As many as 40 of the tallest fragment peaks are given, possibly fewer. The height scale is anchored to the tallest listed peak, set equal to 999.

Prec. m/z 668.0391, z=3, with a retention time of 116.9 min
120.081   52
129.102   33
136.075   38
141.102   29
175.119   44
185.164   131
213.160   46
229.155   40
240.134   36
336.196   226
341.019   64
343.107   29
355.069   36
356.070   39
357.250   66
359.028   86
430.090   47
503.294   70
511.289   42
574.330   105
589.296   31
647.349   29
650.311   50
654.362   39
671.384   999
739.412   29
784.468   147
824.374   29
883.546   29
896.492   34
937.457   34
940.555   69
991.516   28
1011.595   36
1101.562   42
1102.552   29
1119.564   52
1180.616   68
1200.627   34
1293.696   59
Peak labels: [(136.075, "Y immonium"), (175.119, "y1"), (185.164, "int(VI-CO)"), (213.160, "int(VI)"), (240.134, "b3-H2O"), (336.196, "y6++"), (503.294, "y4"), (511.289, "b6-H2O"), (574.330, "y5"), (654.362, "y6-NH3"), (671.384, "y6"), (784.468, "y7"), (940.555, "y9"), (991.516, "b10"), (1011.595, "y10"), (1101.562, "b12-H2O"), (1119.564, "b12"), (1200.627, "b13-H2O")]
Match: GSLGTLLDYAAGVIPASQIR - 90%
Chemical formula: C89H148N24O28 | Calculated monoisotopic mass: 2001.0895 Da | Precursor error: +3.0 ppm | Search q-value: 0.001 | Observed mass: 2001.095 Da

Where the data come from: Taxon: Mycobacterium tuberculosis H37Rv. Proteins were proteolysed with trypsin. Spectra were acquired on Orbitrap Eclipse.